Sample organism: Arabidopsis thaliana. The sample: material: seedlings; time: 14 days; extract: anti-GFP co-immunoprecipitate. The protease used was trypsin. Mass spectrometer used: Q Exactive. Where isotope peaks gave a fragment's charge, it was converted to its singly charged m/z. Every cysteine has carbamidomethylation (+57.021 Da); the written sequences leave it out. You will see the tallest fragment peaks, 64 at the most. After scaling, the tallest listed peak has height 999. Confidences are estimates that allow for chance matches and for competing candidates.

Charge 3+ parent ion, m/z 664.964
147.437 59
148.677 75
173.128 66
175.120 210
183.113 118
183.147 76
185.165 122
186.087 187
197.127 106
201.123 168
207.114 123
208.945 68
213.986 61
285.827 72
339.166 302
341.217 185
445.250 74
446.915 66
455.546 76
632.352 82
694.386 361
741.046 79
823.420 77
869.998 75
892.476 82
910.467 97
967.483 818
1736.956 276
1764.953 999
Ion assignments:
y1 +R 175.120
y6 694.386
y7 +E 823.420
y8 +S 910.467
y9 +G 967.483
b2 +GQ 186.087
Candidate sequences:
#1 GQM[+15.9949]FDM[+15.9949]QGVGSEGTTFLR [strong]
Modified residues: oxidation on M3 and oxidation on M6
Elemental formula: C83H129N23O30S2
Theoretical neutral mass: 1991.8717 Da
Share of listed intensity explained: 34%
Bond coverage: 6 of 17
Neutral mass: 1991.870 Da